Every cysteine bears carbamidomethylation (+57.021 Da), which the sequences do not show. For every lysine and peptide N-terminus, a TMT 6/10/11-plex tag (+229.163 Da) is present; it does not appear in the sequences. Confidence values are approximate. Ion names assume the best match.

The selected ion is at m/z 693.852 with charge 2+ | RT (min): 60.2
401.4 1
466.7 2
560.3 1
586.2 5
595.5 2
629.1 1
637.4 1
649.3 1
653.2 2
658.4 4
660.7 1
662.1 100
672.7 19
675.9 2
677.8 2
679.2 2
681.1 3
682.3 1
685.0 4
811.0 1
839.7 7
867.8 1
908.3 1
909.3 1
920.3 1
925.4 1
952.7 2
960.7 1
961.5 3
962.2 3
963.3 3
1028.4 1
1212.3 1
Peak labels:
586.2 b3-17
685.0 precursor-18^2
Proposed peptide: EMLM(+15.99)GIYER, uncertain / EM(+15.99)LMGIYER, outside chance
From protein: IQ motif and SEC7 domain-containing protein 1 (IQSEC1, Q6DN90)
Protein positions: 698-706
Taxon: Homo sapiens
Measured neutral mass: 1385.689 Da

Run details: Source organism: Homo sapiens. Sample conditions: run type: fraction series; material: hiPSC-derived pancreatic endocrine cells and adult pancreatic islets (mixed in TMT pool); extract: basic pH reversed-phase peptide fraction. The enzyme used for digestion was trypsin. The spectra come from Orbitrap Fusion, and fragmentation was by CID. The fragment scans are low resolution (about ±0.5 m/z).